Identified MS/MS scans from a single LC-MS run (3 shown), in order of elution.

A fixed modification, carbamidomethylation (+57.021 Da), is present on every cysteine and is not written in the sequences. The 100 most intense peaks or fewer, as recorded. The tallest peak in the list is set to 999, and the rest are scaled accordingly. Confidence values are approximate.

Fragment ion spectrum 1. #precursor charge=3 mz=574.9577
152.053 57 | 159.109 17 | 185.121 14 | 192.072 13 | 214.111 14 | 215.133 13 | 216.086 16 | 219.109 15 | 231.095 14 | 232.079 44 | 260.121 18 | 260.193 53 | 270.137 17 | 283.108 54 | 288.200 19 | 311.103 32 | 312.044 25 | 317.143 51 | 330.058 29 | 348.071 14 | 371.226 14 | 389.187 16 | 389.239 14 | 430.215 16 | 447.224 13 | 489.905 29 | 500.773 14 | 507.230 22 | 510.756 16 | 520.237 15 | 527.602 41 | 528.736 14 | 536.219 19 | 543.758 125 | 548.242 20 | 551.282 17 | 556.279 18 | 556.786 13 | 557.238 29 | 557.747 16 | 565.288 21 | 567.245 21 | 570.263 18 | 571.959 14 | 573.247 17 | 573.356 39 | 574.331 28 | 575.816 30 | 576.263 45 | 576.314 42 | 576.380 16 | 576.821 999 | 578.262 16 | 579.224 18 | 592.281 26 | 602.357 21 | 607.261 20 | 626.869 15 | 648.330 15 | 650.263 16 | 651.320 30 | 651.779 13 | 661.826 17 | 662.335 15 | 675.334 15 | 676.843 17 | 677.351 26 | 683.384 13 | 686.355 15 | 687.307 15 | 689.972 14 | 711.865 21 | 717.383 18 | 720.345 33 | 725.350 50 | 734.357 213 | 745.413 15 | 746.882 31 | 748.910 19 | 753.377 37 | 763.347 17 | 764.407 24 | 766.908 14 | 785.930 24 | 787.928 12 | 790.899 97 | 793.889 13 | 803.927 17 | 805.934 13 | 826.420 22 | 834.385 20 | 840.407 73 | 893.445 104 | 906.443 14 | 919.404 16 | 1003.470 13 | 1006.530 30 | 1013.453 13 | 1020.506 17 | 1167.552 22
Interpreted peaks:
734.357	y(13)^2+
790.899	y(14)^2+
725.350	y(13)-H2O^2+
527.602	y(14)^3+
489.905	y(13)^3+
677.351	y(12)^2+ isotope
1167.552	y(10)
826.420	y(15)^2+
602.357	y(5)
717.383	y(6)
551.282	y(15)^3+
1020.506	y(9)
676.843	y(12)^2+
510.756	y(9)^2+
648.330	y(11)^2+
686.355	b(7)-NH3
1003.470	y(9)-NH3
Peptide: AAIN(+0.98)GKFDTSDEGIRK, 0.99
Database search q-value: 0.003

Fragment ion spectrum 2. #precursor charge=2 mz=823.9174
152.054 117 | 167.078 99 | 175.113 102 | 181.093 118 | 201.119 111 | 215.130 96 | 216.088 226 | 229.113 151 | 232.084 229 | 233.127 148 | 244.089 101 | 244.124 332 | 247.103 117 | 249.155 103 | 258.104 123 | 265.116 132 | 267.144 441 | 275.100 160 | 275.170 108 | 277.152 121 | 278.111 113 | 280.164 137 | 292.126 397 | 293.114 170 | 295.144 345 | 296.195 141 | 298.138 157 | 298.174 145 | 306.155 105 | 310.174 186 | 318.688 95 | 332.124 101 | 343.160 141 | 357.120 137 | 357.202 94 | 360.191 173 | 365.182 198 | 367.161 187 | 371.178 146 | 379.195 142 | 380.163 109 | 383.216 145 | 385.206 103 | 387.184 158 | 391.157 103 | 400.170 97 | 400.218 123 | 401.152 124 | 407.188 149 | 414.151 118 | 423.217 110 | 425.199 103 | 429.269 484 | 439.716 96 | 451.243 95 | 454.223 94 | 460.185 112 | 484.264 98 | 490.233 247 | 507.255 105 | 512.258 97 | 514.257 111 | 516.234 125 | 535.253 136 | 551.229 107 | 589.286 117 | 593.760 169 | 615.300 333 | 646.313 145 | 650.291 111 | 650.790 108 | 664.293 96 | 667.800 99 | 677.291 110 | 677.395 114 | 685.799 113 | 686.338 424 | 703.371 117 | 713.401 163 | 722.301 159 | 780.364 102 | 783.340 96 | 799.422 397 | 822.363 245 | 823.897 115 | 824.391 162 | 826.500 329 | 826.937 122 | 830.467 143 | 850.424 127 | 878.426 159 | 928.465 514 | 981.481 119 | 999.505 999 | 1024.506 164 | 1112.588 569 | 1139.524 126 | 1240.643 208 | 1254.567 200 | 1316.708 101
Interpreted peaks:
999.505	y(9)
1112.588	y(10)
928.465	y(8)
686.338	y(6)
799.422	y(7)
615.300	y(5)
244.124	b(3)
1240.643	y(11)
407.188	b(4)
383.216	y(3)
379.195	a(4)
535.253	b(5)
400.218	y(7)^2+
981.481	y(9)-H2O
514.257	y(4)
507.255	a(5)
385.206	int. AELA
Peptide: SGVYQLAELATMAHR, 0.99
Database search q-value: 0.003

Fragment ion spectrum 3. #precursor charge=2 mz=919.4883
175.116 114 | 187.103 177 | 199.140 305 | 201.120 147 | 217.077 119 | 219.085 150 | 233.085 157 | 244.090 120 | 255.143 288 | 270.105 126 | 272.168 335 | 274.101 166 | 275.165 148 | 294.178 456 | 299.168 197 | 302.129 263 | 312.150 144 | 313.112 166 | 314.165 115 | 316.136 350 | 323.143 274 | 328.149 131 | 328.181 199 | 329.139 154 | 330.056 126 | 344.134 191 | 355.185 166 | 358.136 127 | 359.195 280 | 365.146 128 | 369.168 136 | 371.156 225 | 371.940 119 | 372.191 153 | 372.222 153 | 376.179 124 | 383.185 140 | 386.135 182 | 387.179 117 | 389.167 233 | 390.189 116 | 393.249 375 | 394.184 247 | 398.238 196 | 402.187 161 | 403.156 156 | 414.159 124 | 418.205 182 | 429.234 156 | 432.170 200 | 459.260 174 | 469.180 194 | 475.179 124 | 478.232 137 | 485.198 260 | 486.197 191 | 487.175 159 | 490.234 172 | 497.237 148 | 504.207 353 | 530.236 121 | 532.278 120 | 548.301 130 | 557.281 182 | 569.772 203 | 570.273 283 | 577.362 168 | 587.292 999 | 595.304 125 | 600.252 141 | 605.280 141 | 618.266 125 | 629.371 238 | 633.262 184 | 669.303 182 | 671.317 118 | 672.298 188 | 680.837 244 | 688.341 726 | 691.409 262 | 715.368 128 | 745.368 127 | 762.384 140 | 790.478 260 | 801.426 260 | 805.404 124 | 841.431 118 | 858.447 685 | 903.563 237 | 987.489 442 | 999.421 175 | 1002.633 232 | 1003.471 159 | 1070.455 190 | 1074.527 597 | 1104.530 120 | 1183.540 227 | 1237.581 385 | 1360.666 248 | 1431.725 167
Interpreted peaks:
294.178	y(2)
393.249	y(3)
302.129	b(3)
691.409	y(6)
790.478	y(7)
903.563	y(8)
389.167	b(4)
1002.633	y(9)
371.156	b(4)-H2O
187.103	b(2)
577.362	y(5)
600.252	b(6)-H2O
618.266	b(6)
Peptide: SVDSQTAM(+15.99)VLVNAIVFK, 0.90
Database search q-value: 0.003

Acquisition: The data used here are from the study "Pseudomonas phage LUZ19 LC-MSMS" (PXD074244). organism=Pseudomonas phage LUZ19. Proteins were proteolysed with trypsin. These spectra were measured on impact II.